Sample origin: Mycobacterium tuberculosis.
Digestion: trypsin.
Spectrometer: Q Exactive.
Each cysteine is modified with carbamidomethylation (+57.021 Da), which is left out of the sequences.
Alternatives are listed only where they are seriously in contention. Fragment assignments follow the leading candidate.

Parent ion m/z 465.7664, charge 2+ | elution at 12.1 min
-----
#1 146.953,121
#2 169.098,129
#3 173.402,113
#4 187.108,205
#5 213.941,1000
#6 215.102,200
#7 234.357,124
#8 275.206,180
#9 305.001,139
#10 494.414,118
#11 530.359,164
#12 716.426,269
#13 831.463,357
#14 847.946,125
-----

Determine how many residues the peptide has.
It contains 9 residues.

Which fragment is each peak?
{"275.206": "y2", "530.359": "y5", "716.426": "y7", "215.102": "b2", "187.108": "a2"}

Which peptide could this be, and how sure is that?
{"VDGEVGVKK": 0.99}

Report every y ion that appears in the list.
y2, y5 and y7.

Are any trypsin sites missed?
1 missed, following K8.